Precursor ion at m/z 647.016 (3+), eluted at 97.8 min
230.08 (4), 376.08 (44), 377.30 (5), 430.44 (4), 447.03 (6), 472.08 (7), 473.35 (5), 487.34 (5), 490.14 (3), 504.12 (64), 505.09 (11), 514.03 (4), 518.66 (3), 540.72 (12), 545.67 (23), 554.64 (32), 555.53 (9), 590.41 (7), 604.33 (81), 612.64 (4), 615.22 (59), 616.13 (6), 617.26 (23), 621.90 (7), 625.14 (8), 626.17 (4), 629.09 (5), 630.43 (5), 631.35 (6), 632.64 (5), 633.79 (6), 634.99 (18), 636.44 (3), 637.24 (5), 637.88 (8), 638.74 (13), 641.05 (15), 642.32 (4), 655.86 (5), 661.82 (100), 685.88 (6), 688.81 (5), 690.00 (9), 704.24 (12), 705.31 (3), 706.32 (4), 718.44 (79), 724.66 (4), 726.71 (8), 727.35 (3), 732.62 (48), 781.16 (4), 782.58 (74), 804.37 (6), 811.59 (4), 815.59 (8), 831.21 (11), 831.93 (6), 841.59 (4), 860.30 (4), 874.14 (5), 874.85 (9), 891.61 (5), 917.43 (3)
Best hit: (+229.16)-QHSYDTFVDLQK(+229.16) (0.99)
Mods: a TMT 6/10/11-plex tag on the N-terminus and a TMT 6/10/11-plex tag on K12
Molecular formula: C82[13C]8H137N19[15N]2O26
Intensity explained: 59%
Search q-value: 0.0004
Observed mass: 1938.026 Da
Fragment annotation:
y1	376.08
y2	504.12
y2 M+1	505.09
y7^2+	540.72
b7-H2O^2+	545.67
b7^2+	554.64
b8^2+	604.33
y3	617.26
parent-H2O^3+	641.05
b9^2+	661.82
b10^2+	718.44
b11^2+	782.58
y5	831.21
b5	860.30

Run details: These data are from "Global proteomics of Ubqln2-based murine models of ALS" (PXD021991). Organisms in this study: Homo sapiens and Mus musculus. Conditions of this sample: material: hippocampus; tmt channels: Ubqln2 knockout and wild type littermates mixed; method: TMT10-plex SPS-MS3, Orbitrap Fusion; fraction: 5. The protease here was trypsin. Fragment ions were generated by CID. Expect fragment mass errors of up to 0.5 m/z.